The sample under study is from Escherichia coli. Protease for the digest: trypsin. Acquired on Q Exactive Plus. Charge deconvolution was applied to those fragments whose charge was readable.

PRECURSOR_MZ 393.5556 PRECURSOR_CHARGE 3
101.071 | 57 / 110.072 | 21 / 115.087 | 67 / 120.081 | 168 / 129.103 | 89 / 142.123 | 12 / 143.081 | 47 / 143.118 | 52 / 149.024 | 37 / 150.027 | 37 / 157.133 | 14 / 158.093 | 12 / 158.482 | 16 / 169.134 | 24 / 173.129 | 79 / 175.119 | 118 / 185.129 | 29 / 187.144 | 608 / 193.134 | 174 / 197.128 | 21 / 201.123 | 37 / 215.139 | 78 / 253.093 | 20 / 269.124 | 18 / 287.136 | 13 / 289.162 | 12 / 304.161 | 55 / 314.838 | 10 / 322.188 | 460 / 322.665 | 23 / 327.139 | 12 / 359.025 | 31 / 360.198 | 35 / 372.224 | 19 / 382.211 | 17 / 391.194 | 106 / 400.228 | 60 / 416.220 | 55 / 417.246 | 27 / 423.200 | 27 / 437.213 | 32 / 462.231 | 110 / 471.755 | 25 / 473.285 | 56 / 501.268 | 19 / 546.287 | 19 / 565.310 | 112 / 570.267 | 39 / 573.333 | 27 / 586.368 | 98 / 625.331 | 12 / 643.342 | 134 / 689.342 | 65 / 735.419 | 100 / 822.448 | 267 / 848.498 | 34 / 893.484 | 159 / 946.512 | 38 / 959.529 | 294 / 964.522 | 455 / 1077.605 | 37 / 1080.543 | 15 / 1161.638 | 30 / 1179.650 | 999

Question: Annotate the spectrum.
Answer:
* 175.12 = y1
* 322.19 = y2
* 437.21 = y3
* 565.31 = y4
* 735.42 = y6
* 822.45 = y7
* 893.48 = y8
* 964.52 = y9
* 1077.61 = y10
* 215.14 = b2
* 501.27 = b6
* 158.09 = y1-NH3
* 946.51 = y9-H2O
* 197.13 = b2-H2O
* 187.14 = a2
* 115.09 = internal AA-CO
* 143.08 = internal AA
* 157.13 = internal LA-CO
* 185.13 = internal LA
* 287.14 = internal AASG
* 120.08 = imm F

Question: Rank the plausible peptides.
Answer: TLAASGIKDFR (99%)

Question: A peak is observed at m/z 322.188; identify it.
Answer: Identity of m/z 322.188: y2 - the last 2 residues (FR), charge 1+.

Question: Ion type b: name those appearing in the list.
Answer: b2 and b6.

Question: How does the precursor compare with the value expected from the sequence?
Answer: The calculated m/z equals 393.5558; accordingly, the error equals -0.5 ppm.